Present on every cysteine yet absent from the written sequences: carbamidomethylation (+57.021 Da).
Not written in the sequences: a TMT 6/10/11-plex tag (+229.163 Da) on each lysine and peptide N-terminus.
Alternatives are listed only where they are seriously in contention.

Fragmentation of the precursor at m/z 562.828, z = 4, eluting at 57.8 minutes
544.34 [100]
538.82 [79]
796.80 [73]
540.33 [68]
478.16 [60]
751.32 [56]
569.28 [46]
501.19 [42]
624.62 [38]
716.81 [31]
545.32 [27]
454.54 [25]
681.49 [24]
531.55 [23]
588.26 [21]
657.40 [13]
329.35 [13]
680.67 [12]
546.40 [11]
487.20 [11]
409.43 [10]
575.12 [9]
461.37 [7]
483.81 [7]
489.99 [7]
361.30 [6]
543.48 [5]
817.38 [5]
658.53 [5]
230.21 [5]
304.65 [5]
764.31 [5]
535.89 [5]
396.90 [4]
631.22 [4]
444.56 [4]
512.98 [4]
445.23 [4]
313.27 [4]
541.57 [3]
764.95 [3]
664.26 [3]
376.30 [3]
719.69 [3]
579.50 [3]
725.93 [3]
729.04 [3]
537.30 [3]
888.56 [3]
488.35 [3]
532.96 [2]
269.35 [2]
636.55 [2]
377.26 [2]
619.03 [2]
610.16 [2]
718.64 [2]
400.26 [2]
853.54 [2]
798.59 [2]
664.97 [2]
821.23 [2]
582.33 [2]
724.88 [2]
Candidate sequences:
1) VAHALAEGLGVIACIGE[Dehydrated]K - 90%
Modifications: dehydration on E17 | Monoisotopic mass: 2247.2815 Da | Explained intensity: 43% | Backbone bonds with an ion: 12 of 17 | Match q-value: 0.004 | From protein: Triosephosphate isomerase (TPI1, P60174) | Residues: 114-131 | Stretches of unproven order: V1-A2, A4-A6, E7-L9
Matched peaks:
- 376.30: y1+
- 487.20: y2+
- 544.34: y3+
- 657.40: y4+
- 817.38: y5+
- 409.43: y5++
- 888.56: y6+
- 501.19: y7++
- 579.50: y9++
- 729.04: y12++
- 400.26: b2+
- 537.30: b3+
- 575.12: b10++
- 624.62: b11++
- 680.67: b12++
- 716.81: b13++
- 796.80: b14++
- 329.35: b1+ or y4++
- 488.35: y2+ iso1
- 545.32: y3+ iso1
- 658.53: y4+ iso1

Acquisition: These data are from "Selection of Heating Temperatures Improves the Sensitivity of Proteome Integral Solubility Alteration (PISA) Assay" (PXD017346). Organism(s): Homo sapiens. Sample conditions: material: cell line lysate. Digestion enzyme: trypsin. Spectra from Orbitrap Fusion, fragmentation method CID. The fragment scans are low resolution (about ±0.5 m/z).